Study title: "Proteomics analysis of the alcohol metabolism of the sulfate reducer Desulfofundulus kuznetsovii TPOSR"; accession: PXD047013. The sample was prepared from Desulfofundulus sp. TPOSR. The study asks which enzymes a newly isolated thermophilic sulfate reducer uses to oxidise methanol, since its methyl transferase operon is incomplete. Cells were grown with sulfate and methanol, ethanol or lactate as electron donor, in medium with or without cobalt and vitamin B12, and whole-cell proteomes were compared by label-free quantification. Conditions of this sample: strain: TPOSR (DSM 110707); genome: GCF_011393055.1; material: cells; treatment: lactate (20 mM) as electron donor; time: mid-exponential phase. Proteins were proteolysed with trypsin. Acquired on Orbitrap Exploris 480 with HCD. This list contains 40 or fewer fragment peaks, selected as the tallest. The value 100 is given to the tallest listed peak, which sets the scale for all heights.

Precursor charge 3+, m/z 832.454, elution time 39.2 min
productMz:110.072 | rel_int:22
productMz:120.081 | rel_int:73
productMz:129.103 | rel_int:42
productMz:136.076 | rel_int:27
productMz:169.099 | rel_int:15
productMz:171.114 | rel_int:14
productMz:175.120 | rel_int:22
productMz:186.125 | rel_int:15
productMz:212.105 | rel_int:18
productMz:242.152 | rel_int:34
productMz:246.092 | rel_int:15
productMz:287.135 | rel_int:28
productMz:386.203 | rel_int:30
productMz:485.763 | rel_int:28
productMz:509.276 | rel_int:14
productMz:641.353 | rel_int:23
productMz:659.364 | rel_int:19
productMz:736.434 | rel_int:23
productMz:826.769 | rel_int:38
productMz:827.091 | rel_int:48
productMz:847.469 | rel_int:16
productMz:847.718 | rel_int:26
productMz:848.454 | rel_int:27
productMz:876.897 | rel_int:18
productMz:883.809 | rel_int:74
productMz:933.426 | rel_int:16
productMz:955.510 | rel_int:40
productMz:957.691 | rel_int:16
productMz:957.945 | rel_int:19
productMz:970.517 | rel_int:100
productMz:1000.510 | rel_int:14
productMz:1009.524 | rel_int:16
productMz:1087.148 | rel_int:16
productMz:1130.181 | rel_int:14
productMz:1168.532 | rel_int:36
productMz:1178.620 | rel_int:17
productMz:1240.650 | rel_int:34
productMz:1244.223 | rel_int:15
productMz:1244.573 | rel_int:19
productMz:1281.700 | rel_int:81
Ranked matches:
- TANVVLNVAFGQPTLPVDTHVFR [90%]
Molecular formula: C114H179N31O32; Calculated monoisotopic mass: 2494.3332 Da; Bond coverage: 6 of 22
Annotated peaks:
970.517: y8
1281.700: y11
120.081: immonium F
826.769: precursor-NH3+++
386.203: b4
287.135: b3
485.763: y8++
641.353: y11++
175.120: y1
110.072: immonium H
659.364: y5